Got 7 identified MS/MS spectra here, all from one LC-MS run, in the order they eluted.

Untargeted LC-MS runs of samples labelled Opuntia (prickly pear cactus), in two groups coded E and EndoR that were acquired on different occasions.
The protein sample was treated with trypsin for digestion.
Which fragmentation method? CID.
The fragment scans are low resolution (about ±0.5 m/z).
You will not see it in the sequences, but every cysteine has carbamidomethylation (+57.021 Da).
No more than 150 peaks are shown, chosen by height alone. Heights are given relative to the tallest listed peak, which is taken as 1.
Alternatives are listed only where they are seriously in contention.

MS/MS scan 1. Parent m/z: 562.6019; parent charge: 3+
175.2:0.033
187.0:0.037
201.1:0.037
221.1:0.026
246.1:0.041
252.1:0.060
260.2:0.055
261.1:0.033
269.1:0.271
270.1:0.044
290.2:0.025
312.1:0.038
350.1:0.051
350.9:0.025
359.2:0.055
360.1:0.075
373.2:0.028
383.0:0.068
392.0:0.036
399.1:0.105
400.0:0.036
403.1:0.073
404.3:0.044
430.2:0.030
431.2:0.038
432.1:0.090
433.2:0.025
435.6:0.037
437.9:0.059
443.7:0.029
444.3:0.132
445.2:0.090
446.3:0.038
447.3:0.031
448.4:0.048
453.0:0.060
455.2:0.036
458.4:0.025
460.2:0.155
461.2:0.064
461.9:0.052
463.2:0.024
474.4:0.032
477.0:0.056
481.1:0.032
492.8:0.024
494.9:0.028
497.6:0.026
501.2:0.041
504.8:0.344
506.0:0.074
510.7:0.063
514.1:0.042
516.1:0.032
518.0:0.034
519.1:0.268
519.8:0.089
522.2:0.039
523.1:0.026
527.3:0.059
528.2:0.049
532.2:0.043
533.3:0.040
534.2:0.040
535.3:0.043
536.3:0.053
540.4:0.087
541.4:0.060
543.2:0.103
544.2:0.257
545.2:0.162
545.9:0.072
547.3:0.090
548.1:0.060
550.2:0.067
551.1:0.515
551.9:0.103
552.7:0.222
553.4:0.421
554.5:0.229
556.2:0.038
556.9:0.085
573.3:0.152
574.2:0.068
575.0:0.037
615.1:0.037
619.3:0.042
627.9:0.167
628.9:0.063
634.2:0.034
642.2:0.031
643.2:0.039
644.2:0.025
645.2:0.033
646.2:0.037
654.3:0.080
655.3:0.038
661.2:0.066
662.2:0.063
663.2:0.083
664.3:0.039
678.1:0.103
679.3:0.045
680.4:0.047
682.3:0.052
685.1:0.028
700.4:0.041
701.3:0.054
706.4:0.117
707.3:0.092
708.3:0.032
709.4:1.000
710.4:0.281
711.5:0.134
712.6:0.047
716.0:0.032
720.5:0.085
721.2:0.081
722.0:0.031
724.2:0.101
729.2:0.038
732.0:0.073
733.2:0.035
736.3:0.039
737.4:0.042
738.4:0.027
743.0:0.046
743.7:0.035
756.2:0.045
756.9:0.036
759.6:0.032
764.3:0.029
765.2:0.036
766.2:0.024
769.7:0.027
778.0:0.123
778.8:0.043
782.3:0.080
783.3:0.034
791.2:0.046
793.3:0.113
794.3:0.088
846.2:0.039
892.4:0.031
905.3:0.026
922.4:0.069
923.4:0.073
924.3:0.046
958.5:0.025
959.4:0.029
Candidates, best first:
#1 MHYMDLIQNHIDR (99%)
Fragment matches:
- y1+, 175.2
- y2+, 290.2
- y4+, 540.4
- y10++, 627.9
- y11++, 709.4
- y12++, 778.0
- y12+++, 519.1
- b2+, 269.1
- b3+, 432.1
- b5+, 678.1
- y9-H2O++, 553.4
- y8++ or b12+++, 504.8
- prec-H2O+++, 556.9
- b3+ 13C, 433.2
- b5+ 13C, 679.3

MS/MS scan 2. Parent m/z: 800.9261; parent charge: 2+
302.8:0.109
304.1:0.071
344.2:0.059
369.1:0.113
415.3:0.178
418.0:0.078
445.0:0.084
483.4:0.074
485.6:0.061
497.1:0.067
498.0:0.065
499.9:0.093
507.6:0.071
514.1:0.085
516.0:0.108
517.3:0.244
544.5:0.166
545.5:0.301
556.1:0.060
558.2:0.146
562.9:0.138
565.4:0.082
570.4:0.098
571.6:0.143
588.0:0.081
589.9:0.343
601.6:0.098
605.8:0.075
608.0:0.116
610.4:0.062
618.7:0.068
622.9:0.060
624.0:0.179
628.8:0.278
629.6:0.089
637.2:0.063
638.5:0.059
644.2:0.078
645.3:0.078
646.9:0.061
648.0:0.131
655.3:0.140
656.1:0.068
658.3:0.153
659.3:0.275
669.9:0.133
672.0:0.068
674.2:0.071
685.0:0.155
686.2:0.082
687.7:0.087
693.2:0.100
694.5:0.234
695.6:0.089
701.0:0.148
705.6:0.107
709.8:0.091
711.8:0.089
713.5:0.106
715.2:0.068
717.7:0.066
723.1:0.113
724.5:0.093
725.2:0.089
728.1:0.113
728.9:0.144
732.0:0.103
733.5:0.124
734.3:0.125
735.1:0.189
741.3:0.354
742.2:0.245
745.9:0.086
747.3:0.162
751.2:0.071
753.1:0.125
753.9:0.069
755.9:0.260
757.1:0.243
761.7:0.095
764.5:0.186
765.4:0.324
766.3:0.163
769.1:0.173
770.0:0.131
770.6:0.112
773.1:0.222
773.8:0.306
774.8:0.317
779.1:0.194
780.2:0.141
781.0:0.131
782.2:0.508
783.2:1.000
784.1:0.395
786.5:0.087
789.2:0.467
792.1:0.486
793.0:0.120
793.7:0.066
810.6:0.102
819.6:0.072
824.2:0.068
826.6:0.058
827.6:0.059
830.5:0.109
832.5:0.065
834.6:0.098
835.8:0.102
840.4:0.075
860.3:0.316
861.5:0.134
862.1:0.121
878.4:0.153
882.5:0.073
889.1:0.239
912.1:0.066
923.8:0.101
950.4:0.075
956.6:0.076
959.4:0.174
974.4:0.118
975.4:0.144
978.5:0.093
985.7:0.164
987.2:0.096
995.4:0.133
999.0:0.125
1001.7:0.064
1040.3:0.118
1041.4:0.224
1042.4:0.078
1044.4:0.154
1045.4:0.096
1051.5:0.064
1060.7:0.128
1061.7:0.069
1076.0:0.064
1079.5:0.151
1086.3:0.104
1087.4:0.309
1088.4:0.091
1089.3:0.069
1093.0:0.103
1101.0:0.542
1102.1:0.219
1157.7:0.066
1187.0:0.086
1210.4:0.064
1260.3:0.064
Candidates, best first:
#1 TLEAVLNHVNTYAR (95%)
Fragment matches:
- y7+, 860.3
- y8+, 974.4
- y9+, 1087.4
- b3+, 344.2
- b4+, 415.3
- b5+, 514.1
- b7+, 741.3
- b8+, 878.4
- b9-H2O+, 959.4
- prec-H2O++, 792.1
- y7+ 13C, 861.5
- y9+ 13C, 1088.4

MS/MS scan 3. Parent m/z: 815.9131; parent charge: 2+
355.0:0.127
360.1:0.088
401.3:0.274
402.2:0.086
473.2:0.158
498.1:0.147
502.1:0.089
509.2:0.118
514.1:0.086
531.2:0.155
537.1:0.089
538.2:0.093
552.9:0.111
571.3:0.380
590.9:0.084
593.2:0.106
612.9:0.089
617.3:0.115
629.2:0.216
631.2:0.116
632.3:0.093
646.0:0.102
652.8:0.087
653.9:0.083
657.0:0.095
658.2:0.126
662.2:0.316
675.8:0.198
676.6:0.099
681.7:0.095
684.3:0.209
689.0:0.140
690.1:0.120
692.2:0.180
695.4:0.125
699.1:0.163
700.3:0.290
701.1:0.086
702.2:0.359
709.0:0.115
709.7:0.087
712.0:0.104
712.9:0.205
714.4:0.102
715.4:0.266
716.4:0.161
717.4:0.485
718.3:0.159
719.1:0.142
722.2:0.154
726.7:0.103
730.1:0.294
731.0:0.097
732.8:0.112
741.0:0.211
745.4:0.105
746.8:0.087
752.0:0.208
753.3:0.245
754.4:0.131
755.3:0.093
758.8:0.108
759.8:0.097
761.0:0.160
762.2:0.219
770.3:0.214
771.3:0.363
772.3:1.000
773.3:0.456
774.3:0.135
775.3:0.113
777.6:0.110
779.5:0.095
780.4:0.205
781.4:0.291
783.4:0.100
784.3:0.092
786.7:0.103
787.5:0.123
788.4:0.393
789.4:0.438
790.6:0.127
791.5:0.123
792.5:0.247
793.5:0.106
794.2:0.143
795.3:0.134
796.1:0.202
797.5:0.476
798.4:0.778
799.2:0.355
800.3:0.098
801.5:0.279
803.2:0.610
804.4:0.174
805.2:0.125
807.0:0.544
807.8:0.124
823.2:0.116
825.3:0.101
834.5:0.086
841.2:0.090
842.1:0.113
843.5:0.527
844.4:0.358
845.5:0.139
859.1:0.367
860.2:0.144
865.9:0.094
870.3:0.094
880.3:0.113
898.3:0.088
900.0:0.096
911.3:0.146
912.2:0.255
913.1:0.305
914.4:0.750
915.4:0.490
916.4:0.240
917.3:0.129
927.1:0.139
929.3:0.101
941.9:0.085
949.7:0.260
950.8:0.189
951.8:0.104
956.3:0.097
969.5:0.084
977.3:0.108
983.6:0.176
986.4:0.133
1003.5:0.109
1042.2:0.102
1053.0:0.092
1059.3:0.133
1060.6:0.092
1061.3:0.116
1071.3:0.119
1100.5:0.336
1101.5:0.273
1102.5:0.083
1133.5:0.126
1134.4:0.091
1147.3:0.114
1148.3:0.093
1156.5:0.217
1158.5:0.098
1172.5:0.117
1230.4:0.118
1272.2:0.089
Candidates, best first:
#1 SQDEAWAAGGSGILLR (99%)
Fragment matches:
- y3+, 401.3
- y5+, 571.3
- y6+, 658.2
- y7+, 715.4
- y8+, 772.3
- y9+, 843.5
- y10+, 914.4
- y11+, 1100.5
- b5+, 531.2
- b6+, 717.4
- b7+, 788.4
- b8+, 859.1
- b13+, 1230.4
- b6-H2O+, 699.1
- b5-NH3+ or y4+, 514.1
- prec-H2O++, 807.0
- y3+ 13C, 402.2
- y7+ 13C, 716.4
- b6+ 13C, 718.3
- y8+ 13C, 773.3
- y9+ 13C, 844.4
- b8+ 13C, 860.2
- y10+ 13C, 915.4
- y11+ 13C, 1101.5

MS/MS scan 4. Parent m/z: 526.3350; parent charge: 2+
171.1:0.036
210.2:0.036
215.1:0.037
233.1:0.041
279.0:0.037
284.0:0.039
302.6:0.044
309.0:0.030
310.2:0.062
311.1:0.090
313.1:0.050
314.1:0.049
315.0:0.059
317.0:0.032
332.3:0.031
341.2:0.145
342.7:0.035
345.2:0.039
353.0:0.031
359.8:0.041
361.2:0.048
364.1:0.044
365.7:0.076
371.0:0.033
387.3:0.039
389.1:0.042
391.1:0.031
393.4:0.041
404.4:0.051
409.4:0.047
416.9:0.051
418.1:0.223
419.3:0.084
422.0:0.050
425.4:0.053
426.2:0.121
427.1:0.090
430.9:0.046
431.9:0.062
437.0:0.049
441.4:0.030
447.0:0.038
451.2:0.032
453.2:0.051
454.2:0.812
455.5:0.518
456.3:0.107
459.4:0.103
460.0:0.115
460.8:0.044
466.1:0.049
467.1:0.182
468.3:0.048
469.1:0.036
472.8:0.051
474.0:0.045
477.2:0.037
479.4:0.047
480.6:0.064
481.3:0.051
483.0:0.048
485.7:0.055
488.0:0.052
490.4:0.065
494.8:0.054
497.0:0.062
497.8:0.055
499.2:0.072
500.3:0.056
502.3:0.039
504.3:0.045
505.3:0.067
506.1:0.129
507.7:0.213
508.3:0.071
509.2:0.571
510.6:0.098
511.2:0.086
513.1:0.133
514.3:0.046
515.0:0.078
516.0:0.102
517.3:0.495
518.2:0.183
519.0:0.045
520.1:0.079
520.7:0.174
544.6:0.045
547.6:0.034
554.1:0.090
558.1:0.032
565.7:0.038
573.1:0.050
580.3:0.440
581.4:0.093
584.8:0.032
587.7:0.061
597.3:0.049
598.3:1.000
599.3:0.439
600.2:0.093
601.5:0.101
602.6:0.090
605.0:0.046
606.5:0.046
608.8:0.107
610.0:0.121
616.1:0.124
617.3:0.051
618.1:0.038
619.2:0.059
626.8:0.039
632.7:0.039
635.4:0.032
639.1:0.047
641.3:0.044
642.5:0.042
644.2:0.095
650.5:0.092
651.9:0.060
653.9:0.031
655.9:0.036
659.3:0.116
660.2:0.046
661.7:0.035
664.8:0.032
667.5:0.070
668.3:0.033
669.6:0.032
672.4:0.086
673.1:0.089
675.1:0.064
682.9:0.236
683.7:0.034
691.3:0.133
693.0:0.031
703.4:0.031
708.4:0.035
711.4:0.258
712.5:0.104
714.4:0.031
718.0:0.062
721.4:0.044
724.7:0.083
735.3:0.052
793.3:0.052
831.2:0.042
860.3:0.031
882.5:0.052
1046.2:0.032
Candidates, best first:
#1 GLGLIPGIVGR (95%)
Fragment matches:
- y6+, 598.3
- y7+, 711.4
- b2+, 171.1
- b4+, 341.2
- b5+, 454.2
- b8+, 721.4
- y2-NH3+, 215.1
- b8-H2O+, 703.4
- y4-H2O+ or a5+, 426.2
- a7+ or y6-H2O+, 580.3
- prec-H2O++, 517.3
- y6+ 13C, 599.3
- y7+ 13C, 712.5

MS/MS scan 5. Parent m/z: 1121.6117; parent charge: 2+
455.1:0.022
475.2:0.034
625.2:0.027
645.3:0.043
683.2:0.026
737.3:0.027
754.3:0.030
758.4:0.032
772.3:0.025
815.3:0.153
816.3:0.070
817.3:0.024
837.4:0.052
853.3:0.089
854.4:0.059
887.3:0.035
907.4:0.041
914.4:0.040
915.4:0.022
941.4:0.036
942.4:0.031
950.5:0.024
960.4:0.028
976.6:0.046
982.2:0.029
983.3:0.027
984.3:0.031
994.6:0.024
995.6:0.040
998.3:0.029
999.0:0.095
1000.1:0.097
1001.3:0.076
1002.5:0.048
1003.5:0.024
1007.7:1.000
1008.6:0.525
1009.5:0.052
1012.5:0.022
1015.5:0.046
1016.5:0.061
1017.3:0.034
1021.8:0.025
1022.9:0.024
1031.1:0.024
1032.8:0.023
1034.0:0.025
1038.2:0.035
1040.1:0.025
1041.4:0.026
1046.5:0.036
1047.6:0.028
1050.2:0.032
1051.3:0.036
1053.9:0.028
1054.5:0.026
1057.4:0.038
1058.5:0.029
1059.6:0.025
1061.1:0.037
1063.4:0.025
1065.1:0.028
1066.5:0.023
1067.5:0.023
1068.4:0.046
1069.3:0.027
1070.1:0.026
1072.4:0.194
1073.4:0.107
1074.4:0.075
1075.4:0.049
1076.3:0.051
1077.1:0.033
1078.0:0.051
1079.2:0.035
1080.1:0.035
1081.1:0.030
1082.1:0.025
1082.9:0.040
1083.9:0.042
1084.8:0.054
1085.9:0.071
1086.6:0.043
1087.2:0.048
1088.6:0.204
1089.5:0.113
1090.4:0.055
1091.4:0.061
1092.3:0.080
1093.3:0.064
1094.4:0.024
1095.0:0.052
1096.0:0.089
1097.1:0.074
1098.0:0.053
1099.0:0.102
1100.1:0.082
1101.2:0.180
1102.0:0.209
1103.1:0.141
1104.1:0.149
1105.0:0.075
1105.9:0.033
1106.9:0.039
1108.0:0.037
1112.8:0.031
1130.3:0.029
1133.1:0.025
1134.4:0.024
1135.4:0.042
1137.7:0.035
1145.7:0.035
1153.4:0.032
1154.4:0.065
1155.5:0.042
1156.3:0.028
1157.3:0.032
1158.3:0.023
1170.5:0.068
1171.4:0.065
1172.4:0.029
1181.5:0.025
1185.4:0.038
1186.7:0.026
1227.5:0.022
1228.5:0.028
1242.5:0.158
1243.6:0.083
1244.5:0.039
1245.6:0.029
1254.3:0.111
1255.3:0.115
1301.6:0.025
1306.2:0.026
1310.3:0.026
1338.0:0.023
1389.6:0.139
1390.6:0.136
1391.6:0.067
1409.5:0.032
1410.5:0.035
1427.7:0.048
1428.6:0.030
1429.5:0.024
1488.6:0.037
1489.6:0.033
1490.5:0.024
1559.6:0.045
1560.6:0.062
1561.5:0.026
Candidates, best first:
#1 VEPGSNVAVFGLGTVGLAVAEGAK (99%)
Fragment matches:
- y7+, 645.3
- y9+, 815.3
- y10+, 914.4
- y11+, 1015.5
- y12+, 1072.4
- y14+, 1242.5
- y15+, 1389.6
- y22++, 1007.7
- b7+, 683.2
- b8+, 754.3
- b9+, 853.3
- b11+, 1057.4
- b12+, 1170.5
- b13+, 1227.5
- b8-NH3+, 737.3
- b15-H2O+, 1409.5
- b15-NH3+, 1410.5
- y9+ 13C, 816.3
- b9+ 13C, 854.4
- y10+ 13C, 915.4
- b11+ 13C, 1058.5
- y12+ 13C, 1073.4
- y14+ 13C, 1243.6
- y15+ 13C, 1390.6

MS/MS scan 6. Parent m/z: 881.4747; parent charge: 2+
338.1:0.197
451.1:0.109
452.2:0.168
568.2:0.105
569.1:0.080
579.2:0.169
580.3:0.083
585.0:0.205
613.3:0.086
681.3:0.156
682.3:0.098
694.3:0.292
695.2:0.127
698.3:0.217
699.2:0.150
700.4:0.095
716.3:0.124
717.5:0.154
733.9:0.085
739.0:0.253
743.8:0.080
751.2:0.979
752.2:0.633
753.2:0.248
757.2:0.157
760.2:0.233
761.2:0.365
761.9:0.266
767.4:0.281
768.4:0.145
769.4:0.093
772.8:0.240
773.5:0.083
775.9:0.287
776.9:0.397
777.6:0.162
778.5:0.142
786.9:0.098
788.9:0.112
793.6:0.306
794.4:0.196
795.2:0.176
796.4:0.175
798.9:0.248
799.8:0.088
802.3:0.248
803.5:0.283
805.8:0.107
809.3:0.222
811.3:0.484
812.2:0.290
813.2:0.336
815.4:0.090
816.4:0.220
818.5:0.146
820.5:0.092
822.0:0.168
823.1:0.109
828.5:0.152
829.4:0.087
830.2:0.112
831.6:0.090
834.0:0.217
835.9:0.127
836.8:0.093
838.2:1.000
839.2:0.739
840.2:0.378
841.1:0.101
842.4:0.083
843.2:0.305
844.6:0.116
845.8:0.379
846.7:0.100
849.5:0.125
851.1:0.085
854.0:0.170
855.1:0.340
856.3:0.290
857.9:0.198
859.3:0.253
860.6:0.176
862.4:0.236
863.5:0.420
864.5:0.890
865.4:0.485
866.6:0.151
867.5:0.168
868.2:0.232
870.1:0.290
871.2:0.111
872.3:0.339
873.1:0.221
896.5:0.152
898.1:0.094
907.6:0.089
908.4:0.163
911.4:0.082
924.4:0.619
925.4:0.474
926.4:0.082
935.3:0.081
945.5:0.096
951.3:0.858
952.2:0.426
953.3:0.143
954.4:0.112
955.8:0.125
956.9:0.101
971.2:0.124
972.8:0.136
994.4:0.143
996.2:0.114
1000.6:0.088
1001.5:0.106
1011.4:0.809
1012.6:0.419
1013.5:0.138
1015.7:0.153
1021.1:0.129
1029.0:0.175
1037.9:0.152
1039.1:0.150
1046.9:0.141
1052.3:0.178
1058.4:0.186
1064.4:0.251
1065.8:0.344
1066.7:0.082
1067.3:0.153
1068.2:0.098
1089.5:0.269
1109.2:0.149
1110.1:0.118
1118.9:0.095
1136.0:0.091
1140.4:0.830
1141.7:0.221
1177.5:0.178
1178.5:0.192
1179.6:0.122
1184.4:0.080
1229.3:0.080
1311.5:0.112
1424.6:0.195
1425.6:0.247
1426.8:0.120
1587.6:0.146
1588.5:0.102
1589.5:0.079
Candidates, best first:
#1 DIENILILSGDQLYR (99%)
Fragment matches:
- y2+, 338.1
- y3+, 451.1
- y4+, 579.2
- y5+, 694.3
- y6+, 751.2
- y7+, 838.2
- y8+, 951.3
- y9+, 1064.4
- y10+, 1177.5
- y13++, 767.4
- b6+, 698.3
- b7+, 811.3
- b8+, 924.4
- b9+, 1011.4
- b12+, 1311.5
- b13+, 1424.6
- b14+, 1587.6
- b5-NH3+, 568.2
- b6-NH3+, 681.3
- b9-NH3+, 994.4
- prec-H2O++, 872.3
- y4+ 13C, 580.3
- y5+ 13C, 695.2
- b7+ 13C, 812.2
- y8+ 13C, 952.2
- b9+ 13C, 1012.6
- b14+ 13C, 1588.5

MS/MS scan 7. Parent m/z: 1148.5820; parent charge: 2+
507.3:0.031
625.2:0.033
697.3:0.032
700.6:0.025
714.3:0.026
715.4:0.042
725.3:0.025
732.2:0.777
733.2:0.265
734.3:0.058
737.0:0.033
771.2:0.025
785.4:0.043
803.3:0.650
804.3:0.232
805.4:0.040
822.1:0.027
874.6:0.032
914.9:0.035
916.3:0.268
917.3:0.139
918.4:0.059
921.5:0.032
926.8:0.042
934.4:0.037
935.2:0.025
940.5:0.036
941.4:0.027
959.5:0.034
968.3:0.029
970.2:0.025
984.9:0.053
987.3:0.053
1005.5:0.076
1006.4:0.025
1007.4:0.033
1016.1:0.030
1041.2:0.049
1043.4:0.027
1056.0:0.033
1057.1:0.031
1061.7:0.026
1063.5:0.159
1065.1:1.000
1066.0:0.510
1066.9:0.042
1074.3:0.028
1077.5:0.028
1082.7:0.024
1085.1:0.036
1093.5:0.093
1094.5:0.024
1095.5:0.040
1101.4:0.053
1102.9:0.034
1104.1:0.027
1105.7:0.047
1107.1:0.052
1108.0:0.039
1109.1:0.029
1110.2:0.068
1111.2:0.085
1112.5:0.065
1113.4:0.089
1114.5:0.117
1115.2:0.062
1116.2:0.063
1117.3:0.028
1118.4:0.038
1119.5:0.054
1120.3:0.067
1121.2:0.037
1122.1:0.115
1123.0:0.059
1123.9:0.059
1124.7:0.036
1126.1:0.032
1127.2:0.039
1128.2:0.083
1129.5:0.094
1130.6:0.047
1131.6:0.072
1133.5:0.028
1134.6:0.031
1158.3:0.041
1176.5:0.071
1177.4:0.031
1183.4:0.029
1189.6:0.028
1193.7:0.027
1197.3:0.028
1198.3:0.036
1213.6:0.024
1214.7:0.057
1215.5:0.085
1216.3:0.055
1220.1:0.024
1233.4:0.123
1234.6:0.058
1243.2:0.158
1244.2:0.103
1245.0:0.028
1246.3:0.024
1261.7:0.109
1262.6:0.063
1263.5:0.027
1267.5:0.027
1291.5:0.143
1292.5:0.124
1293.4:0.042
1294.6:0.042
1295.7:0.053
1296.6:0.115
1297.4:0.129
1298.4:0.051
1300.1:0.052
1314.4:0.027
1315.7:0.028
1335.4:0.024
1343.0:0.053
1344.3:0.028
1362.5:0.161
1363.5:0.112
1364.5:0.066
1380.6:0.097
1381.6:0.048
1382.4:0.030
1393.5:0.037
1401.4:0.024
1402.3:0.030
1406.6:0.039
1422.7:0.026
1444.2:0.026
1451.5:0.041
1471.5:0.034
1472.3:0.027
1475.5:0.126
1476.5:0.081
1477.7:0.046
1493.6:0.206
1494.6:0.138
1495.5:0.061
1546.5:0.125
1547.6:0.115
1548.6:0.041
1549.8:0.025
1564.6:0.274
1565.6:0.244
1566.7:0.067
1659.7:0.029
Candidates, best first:
#1 YATGDEIALADLFLAPQMGATK (90%)
Fragment matches:
- y7+, 732.2
- y8+, 803.3
- y10+, 1063.5
- y11+, 1176.5
- y12+, 1291.5
- y16+, 1659.7
- b9+, 934.4
- b11+, 1120.3
- b12+, 1233.4
- b13+, 1380.6
- b14+, 1493.6
- b15+, 1564.6
- b10-H2O+, 987.3
- b12-H2O+, 1215.5
- y9+ or b9-H2O+, 916.3
- y13+ or b13-H2O+, 1362.5
- y14+ or b14-H2O+, 1475.5
- y15+ or b15-H2O+, 1546.5
- y7+ 13C, 733.2
- y8+ 13C, 804.3
- b9+ 13C, 935.2
- b11+ 13C, 1121.2
- y11+ 13C, 1177.4
- b12-H2O+ 13C, 1216.3
- b12+ 13C, 1234.6
- y12+ 13C, 1292.5
- b13+ 13C, 1381.6
- b14+ 13C, 1494.6
- b15+ 13C, 1565.6